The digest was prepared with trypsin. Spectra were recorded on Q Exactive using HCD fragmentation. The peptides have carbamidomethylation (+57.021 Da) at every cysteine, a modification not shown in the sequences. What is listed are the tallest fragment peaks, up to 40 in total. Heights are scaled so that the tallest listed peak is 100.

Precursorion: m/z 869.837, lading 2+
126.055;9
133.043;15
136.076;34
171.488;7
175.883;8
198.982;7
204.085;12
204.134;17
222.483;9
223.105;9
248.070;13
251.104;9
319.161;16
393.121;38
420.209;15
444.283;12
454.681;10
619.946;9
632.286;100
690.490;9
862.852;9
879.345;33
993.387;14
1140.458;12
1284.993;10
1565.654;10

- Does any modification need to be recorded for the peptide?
  Yes. Mods: deamidation on N13.

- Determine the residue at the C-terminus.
  Lysine [K].

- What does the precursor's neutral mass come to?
  That works out to 1737.659 Da: (m/z − 1.00728) × 2.

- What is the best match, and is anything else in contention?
  YSCSTFNSCPDTN(deam)GK, 0.99

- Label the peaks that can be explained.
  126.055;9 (unassigned)
133.043;15 (imm. C(cam))
136.076;34 (imm. Y)
171.488;7 (unassigned)
175.883;8 (unassigned)
198.982;7 (unassigned)
204.085;12 (unassigned)
204.134;17 (y2)
222.483;9 (unassigned)
223.105;9 (a2)
248.070;13 (int. SC)
251.104;9 (b2)
319.161;16 (y3)
393.121;38 (b3-H2O)
420.209;15 (y4)
444.283;12 (unassigned)
454.681;10 (unassigned)
619.946;9 (unassigned)
632.286;100 (y6)
690.490;9 (unassigned)
862.852;9 (unassigned)
879.345;33 (y8)
993.387;14 (y9)
1140.458;12 (y10)
1284.993;10 (unassigned)
1565.654;10 (unassigned)

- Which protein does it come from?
  Choline/carnitine acyltransferase domain-containing protein (TRIADDRAFT_20587, B3RP88, Trichoplax adhaerens), residues 581 to 595.